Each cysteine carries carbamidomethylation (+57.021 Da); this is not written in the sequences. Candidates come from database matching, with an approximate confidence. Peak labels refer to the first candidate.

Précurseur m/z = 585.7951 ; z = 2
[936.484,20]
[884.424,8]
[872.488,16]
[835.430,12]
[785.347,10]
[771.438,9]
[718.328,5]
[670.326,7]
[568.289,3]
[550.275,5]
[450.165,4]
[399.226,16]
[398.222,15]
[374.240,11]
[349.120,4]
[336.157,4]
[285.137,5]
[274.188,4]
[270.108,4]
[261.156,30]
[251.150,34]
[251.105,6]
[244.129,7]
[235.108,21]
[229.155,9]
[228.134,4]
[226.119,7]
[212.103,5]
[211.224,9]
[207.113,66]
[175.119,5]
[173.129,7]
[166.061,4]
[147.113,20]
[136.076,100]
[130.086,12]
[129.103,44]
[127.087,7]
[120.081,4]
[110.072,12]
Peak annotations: {"y1": 147.11, "y2": 261.16, "y3": 374.24, "y7": 835.43, "y8": 936.48, "y9++": 550.28, "b2": 235.11, "b3": 336.16, "y1-H2O": 129.10, "y1-NH3": 130.09, "y2-NH3": 244.13, "y7-CH4SO": 771.44, "y8-CH4SO": 872.49, "a2": 207.11, "internal-IN": 228.13, "internal-SNM[Oxidation]": 349.12, "internal-TSNM[Oxidation]": 450.17, "Y immonium": 136.08}
Ranking:
1) AYTSNM[Oxidation]IINK	0.99
Elemental formula: C50H83N13O17S
Error: +0.5 ppm
Explained intensity: 68%
Bond coverage: 6 of 9
Protein match: Sirohydrochlorin cobaltochelatase (cbiK, Q180S2)
Residues: 41-50
Organism: Clostridioides difficile
Neutral mass: 1169.576 Da

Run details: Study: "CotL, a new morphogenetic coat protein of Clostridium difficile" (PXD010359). Source species: Clostridioides difficile 630. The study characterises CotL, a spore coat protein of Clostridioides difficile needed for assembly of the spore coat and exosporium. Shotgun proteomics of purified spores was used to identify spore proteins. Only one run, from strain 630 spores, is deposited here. Sample details: strain: 630; material: spores; extract: total spore proteins, urea 8 M. The sample was digested using trypsin. Mass spectrometer Q Exactive HF, fragmentation HCD.